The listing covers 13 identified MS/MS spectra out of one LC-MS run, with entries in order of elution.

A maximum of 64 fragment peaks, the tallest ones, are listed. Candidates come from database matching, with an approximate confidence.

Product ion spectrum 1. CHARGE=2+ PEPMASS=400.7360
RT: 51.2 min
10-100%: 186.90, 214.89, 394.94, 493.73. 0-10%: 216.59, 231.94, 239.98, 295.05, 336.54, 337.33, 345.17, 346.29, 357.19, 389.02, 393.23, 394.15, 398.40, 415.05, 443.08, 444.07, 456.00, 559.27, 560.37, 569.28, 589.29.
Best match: GAIDVIGR
Certainty: good, 90%
PTMs: none | Monoisotopic mass: 799.4552 Da | Protein: Aor3: aldehyde ferredoxin oxidoreductase (aor3, K0ND00) | Protein positions: 595-602 | Protein's organism: Desulfobacula toluolica
Fragment assignments:
y2 +GR: 231.94
y3 +I: 345.17
y5 +DV: 559.27
b5: 456.00
y2-NH3: 214.89
y5 isotope: 560.37

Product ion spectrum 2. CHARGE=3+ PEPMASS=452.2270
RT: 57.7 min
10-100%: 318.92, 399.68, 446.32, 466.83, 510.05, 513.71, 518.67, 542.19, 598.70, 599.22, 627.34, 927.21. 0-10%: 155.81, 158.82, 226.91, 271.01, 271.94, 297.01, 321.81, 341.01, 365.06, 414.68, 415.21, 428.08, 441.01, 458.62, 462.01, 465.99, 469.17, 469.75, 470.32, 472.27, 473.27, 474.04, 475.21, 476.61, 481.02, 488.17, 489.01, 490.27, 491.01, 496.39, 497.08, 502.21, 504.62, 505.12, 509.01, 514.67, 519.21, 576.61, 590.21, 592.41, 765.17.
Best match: TGIGVVVGTHDYH
Certainty: firm, 99%
PTMs: none | Monoisotopic mass: 1353.6677 Da | Protein: Conserved uncharacterized protein (TOL2_C18960, K0NN01) | Protein positions: 102-114 | Protein's organism: Desulfobacula toluolica
Fragment assignments:
y1 +H: 155.81
y2 +Y: 318.92
y6²⁺: 365.06
y7²⁺ +V: 414.68
y8 +V: 927.21
y9²⁺ +V: 513.71
y10²⁺ +G: 542.19
y11²⁺ +I: 598.70
y11³⁺: 399.68
y12²⁺ +G: 627.34
b2 +TG: 158.82
b3 +I: 271.94
b5 +GV: 428.08
b11²⁺: 518.67
y9-H2O²⁺: 504.62
b11-H2O²⁺ or b11-NH3²⁺: 510.05
p-H2O³⁺: 446.32

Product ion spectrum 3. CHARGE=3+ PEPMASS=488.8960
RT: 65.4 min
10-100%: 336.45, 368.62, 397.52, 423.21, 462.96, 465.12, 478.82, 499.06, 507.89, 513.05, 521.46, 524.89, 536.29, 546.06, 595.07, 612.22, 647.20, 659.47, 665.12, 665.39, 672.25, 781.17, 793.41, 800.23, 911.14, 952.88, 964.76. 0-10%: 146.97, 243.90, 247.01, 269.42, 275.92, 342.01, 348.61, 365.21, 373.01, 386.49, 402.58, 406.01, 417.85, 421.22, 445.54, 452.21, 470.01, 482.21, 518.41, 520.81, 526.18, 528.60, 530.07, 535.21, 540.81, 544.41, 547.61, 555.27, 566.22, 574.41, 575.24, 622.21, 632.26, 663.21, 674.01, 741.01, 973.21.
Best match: LHEYEGAEIFEK
Certainty: firm, 99%
PTMs: none | Monoisotopic mass: 1463.6933 Da | Protein: SucC2: succinyl-CoA ligase, beta subunit (sucC2, K0NQ58) | Protein positions: 3-14 | Protein's organism: Desulfobacula toluolica
Fragment assignments:
y1 +K: 146.97
y3 +FE: 423.21
y4 +I: 536.29
y5 +E: 665.39
y6²⁺ +A: 368.62
y7 +G: 793.41
y7²⁺: 397.52
b5: 672.25
b6²⁺ +G: 365.21
b7 +A: 800.23
b8²⁺ +E: 465.12
b9²⁺ +I: 521.46
b10²⁺ +F: 595.07

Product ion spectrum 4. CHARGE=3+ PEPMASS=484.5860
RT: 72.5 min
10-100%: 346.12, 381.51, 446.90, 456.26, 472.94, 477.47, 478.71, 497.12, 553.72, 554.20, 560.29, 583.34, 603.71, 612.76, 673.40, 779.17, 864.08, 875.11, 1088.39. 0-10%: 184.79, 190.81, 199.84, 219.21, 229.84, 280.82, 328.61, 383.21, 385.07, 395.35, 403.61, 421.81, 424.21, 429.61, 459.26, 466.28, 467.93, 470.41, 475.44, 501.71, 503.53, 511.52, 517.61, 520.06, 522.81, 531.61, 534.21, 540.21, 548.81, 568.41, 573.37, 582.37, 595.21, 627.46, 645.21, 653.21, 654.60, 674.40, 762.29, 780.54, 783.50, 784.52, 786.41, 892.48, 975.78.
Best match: NIEHGDILTLGAAK
Certainty: firm, 99%
PTMs: none | Monoisotopic mass: 1450.7780 Da | Protein: Beta-lactamase-like protein (TOL2_C00420, K0NGT7) | Protein positions: 90-103 | Protein's organism: Desulfobacula toluolica
Fragment assignments:
y4: 346.12
y5 +L: 459.26
y6 +T: 560.29
y6²⁺: 280.82
y7 +L: 673.40
y8 +I: 786.41
y12²⁺: 612.76
b7: 779.17
b8 +L: 892.48
b8²⁺: 446.90
b9²⁺ +T: 497.12
b10²⁺ +L: 554.20
b11²⁺ +G: 582.37
b13²⁺ +AA: 653.21
y12-H2O²⁺: 603.71
b5-NH3: 534.21
b7-NH3: 762.29
p-H2O³⁺: 478.71
y7 isotope: 674.40

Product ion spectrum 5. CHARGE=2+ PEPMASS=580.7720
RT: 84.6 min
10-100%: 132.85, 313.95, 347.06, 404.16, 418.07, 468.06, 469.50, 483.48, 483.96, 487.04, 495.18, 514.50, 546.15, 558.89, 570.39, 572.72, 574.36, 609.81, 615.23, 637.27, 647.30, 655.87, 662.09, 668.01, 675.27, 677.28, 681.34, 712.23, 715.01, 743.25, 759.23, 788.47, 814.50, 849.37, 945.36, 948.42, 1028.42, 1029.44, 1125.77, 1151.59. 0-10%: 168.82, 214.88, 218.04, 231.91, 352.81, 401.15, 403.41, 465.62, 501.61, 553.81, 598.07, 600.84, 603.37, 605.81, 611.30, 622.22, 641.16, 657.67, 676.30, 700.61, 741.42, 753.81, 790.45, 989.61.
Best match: LEQLMQADVN
Certainty: firm, 99%
PTMs: none | Monoisotopic mass: 1159.5543 Da | Protein: BssG2: conserved uncharacterized protein associated with anaerobic toluene degradation gene cluster (bssG2, K0NFY2) | Protein positions: 186-195 | Protein's organism: Desulfobacula toluolica
Fragment assignments:
y1 +N: 132.85
y2 +V: 231.91
y3 +D: 347.06
y4 +A: 418.07
y5 +Q: 546.15
y6 +M: 677.28
b5: 615.23
b6 +Q: 743.25
b7 +A: 814.50
b9 +DV: 1028.42
y4-NH3: 401.15
b5-NH3: 598.07
p-NH3²⁺: 572.72
b9 isotope: 1029.44

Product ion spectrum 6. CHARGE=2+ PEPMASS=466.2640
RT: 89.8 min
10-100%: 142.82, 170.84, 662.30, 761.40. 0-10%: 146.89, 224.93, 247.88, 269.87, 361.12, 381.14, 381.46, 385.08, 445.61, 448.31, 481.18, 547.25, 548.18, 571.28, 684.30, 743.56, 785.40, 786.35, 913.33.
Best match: AVVDWLTK
Certainty: firm, 99%
PTMs: none | Monoisotopic mass: 930.5175 Da | Protein: DsrD: sulfite reductase, dissimilatory-type, delta subunit (dsrD, K0NIB9) | Protein positions: 14-21 | Protein's organism: Desulfobacula toluolica
Fragment assignments:
y1 +K: 146.89
y2 +T: 247.88
y3 +L: 361.12
y4 +W: 547.25
y5 +D: 662.30
y6 +V: 761.40
y6²⁺: 381.46
b2 +AV: 170.84
b3 +V: 269.87
b4 +D: 385.08
b5 +W: 571.28
b6 +L: 684.30
b7 +T: 785.40
a2: 142.82

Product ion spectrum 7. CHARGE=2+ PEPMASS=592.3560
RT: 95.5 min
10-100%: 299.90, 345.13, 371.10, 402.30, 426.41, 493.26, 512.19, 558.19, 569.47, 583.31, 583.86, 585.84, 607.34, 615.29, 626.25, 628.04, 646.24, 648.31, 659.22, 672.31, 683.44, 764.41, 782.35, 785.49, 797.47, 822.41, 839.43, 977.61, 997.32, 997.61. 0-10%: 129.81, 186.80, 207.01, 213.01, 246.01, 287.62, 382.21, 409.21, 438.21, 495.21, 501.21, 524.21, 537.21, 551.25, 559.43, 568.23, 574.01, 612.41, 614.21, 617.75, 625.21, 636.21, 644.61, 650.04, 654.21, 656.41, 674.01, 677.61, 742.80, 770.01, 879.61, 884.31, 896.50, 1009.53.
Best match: SVLVIGGGVGGIR
Certainty: firm, 99%
PTMs: none | Monoisotopic mass: 1182.7085 Da | Protein: HdlA7: heterodisulfide reductase-like protein, iron-sulfur subunit (hdlA7, K0NPG0) | Protein positions: 23-35 | Protein's organism: Desulfobacula toluolica
Fragment assignments:
y3 +GIR: 345.13
y4 +G: 402.30
y5 +V: 501.21
y6 +G: 558.19
y7 +G: 615.29
y8 +G: 672.31
y9 +I: 785.49
y10 +V: 884.31
y11 +L: 997.32
b3 +SVL: 299.90
b5 +VI: 512.19
b6 +G: 569.47
b7 +G: 626.25
b8 +G: 683.44
b9 +V: 782.35
b10 +G: 839.43
b11 +G: 896.50
b12 +I: 1009.53
b6-H2O: 551.25
b9-H2O: 764.41
a4: 371.10
p-H2O²⁺: 583.31

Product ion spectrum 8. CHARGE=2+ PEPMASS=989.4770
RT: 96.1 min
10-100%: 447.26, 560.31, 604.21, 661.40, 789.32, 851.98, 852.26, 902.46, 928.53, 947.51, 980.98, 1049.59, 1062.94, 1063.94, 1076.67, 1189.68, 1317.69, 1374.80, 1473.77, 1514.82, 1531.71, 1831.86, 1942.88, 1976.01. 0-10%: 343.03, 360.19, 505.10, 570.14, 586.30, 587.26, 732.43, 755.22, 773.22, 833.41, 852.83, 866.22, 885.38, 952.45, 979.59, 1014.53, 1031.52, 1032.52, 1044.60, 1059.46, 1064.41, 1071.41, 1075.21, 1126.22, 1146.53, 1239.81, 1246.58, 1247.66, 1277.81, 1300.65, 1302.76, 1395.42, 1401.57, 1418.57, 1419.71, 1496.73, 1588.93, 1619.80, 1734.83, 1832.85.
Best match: FQNDVGQLENTATLSNVK
Certainty: firm, 99%
PTMs: none | Monoisotopic mass: 1976.9803 Da | Protein: Large ribosomal subunit protein uL29 (rpmC, K0NRQ2) | Protein positions: 30-47 | Protein's organism: Desulfobacula toluolica
Fragment assignments:
y3 +NVK: 360.19
y4 +S: 447.26
y5 +L: 560.31
y6 +T: 661.40
y7 +A: 732.43
y8 +T: 833.41
y9 +N: 947.51
y10 +E: 1076.67
y11 +L: 1189.68
y12 +Q: 1317.69
y13 +G: 1374.80
y14 +V: 1473.77
y15 +D: 1588.93
y16²⁺ +N: 851.98
b4: 505.10
b5 +V: 604.21
b7 +GQ: 789.32
b8 +L: 902.46
b9 +E: 1031.52
b11 +NT: 1246.58
b13 +AT: 1418.57
b14 +L: 1531.71
b17 +SNV: 1831.86
y10-NH3: 1059.46
b5-H2O: 586.30
b5-NH3: 587.26
b8-NH3: 885.38
b9-NH3: 1014.53
b13-NH3: 1401.57
b14-NH3: 1514.82
p-H2O²⁺: 980.98
b9 isotope: 1032.52
b13 isotope: 1419.71
b17 isotope: 1832.85

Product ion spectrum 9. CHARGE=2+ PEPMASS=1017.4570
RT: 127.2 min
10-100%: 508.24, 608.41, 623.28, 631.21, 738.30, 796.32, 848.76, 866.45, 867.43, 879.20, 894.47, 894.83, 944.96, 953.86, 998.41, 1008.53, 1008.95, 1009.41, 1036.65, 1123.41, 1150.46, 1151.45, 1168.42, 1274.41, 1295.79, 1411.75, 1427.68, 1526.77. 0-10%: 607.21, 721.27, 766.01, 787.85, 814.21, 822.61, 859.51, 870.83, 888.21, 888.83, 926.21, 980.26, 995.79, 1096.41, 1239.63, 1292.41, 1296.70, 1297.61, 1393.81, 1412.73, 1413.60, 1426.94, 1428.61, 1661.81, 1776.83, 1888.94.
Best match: MDTLFMGSDGIKDDTFIK
Certainty: firm, 99%
PTMs: none | Monoisotopic mass: 2032.9486 Da | Protein: LivJ: Leu/Ile/Val-binding protein (livJ, K0NFE1) | Protein positions: 269-286 | Protein's organism: Desulfobacula toluolica
Fragment assignments:
y4: 508.24
y5 +D: 623.28
y6 +D: 738.30
y7 +K: 866.45
y9 +GI: 1036.65
y10 +D: 1151.45
y12 +GS: 1295.79
y13 +M: 1426.94
y14²⁺ +F: 787.85
y16²⁺ +TL: 894.47
b5: 608.41
b7 +MG: 796.32
b9 +SD: 998.41
b11 +GI: 1168.42
b13 +KD: 1411.75
b14 +D: 1526.77
b9-H2O: 980.26
b11-H2O: 1150.46
b13-H2O: 1393.81
b6-H2O or y6-NH3: 721.27
p-H2O²⁺: 1008.95
b13 isotope: 1412.73

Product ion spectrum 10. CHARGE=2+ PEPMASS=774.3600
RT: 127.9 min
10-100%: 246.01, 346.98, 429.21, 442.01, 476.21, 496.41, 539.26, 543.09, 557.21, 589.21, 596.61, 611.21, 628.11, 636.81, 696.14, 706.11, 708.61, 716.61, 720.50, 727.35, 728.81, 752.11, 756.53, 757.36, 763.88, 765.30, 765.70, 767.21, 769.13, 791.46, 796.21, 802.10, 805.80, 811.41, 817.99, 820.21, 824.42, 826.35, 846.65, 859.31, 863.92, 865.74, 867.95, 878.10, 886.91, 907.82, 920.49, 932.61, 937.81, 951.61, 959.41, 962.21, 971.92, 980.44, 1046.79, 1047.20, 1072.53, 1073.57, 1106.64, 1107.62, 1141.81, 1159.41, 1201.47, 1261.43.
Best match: IADAAWEAMIETAR
Certainty: firm, 99%
PTMs: none | Monoisotopic mass: 1546.7450 Da | Protein: Formimidoyltransferase-cyclodeaminase (ftcD, K0N5A7) | Protein positions: 456-469 | Protein's organism: Desulfobacula toluolica
Fragment assignments:
y2 +AR: 246.01
y3 +T: 346.98
y4 +E: 476.21
y5 +I: 589.21
y6 +M: 720.50
y7 +A: 791.46
y8 +E: 920.49
y9 +W: 1106.64
b5: 442.01
b6 +W: 628.11
b7 +E: 757.36
b9 +AM: 959.41
b10 +I: 1072.53
b11 +E: 1201.47
p-H2O²⁺: 765.30
b10 isotope: 1073.57

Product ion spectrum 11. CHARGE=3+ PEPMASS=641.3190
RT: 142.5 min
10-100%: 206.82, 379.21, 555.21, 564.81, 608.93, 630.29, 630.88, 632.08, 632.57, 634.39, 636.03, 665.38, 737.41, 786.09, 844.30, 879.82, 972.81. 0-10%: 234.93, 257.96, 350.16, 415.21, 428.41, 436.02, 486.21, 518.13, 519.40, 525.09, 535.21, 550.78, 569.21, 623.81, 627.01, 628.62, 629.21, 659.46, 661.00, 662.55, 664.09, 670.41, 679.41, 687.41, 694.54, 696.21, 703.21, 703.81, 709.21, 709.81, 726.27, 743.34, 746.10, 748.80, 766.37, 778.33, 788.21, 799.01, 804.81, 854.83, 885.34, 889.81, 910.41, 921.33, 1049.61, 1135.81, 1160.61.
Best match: YADVEDEVKELIENGAK
Certainty: firm, 99%
PTMs: none | Monoisotopic mass: 1920.9317 Da | Protein: FchA: methenyltetrahydrofolate cyclohydrolase (fchA, K0N5L4) | Protein positions: 52-68 | Protein's organism: Desulfobacula toluolica
Fragment assignments:
y5: 518.13
y10²⁺: 550.78
y13²⁺ +EDE: 737.41
y15²⁺ +DV: 844.30
b2 +YA: 234.93
b3 +D: 350.16
b8: 921.33
b12²⁺: 703.21
y7-H2O: 726.27
p-NH3³⁺: 636.03

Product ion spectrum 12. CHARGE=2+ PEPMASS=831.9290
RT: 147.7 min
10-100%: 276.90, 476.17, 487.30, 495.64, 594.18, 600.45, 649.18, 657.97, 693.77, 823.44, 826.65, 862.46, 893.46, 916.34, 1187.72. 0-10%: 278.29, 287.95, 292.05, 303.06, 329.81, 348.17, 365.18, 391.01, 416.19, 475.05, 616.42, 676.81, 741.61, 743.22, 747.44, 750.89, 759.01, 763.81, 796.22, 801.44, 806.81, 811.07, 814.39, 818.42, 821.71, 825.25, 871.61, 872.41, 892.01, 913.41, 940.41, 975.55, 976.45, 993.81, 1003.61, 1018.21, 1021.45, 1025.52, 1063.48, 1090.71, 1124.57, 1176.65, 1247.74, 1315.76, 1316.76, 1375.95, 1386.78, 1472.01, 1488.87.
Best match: YLAQPDLDFIAQIR
Certainty: firm, 99%
PTMs: none | Monoisotopic mass: 1661.8777 Da | Protein: QmoC: predicted quinone interacting membrane bound oxidoreductase, subunit C (qmoC, K0NI10) | Protein positions: 5-18 | Protein's organism: Desulfobacula toluolica
Fragment assignments:
y3 +QIR: 416.19
y4 +A: 487.30
y5 +I: 600.45
y6 +F: 747.44
y7 +D: 862.46
y8 +L: 975.55
y9 +D: 1090.71
y10 +P: 1187.72
y10²⁺: 594.18
y11 +Q: 1315.76
y12 +A: 1386.78
y12²⁺: 693.77
b2 +YL: 276.90
b3 +A: 348.17
b4 +Q: 476.17
b7 +PDL: 801.44
b8 +D: 916.34
b9 +F: 1063.48
b10 +I: 1176.65
b11 +A: 1247.74
b13 +QI: 1488.87
y8 isotope: 976.45
y11 isotope: 1316.76

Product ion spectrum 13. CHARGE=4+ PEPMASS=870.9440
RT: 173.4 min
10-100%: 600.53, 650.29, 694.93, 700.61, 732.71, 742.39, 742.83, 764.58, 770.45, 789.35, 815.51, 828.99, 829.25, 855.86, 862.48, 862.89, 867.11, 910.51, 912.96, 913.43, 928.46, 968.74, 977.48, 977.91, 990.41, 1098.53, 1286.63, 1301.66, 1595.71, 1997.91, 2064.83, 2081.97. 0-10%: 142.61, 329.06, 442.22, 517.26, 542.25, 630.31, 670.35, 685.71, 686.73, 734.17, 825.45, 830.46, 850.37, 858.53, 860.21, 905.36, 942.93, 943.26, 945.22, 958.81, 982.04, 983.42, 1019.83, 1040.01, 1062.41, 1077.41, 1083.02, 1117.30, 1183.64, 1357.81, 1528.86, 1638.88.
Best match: SPIEDDIKFAGILQENNILAVPGTAFGGPGHFR
Certainty: good, 90%
PTMs: none | Monoisotopic mass: 3479.7838 Da | Protein: Aminotransferase (aspC, K0NIN9) | Protein positions: 333-365 | Protein's organism: Desulfobacula toluolica
Fragment assignments:
y6: 670.35
y9 +AFG: 945.22
y13²⁺: 650.29
y14²⁺ +A: 685.71
y15²⁺ +L: 742.83
y17²⁺ +NI: 855.86
y18²⁺ +N: 913.43
y19²⁺ +E: 977.48
y20 +Q: 2081.97
y20³⁺: 694.93
y21³⁺ +L: 732.71
y23³⁺ +GI: 789.35
b5: 542.25
b6²⁺ +D: 329.06
b7 +I: 770.45
b12: 1286.63
b13²⁺ +L: 700.61
b14²⁺ +Q: 764.58
b15²⁺ +E: 829.25
b17²⁺ +NN: 942.93
b18 +I: 1997.91
y3-NH3: 442.22
y9-NH3: 928.46
y19-H2O²⁺: 968.74
b15-H2O: 1638.88
b18-H2O²⁺: 990.41
y21²⁺ or b10-H2O: 1098.53

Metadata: The sample material stems from Desulfobacula toluolica Tol2. Proteins were subjected to digestion with trypsin. Data were collected on Bruker Daltonics amaZon series. Fragment masses are of low resolution, good to about 0.5 m/z.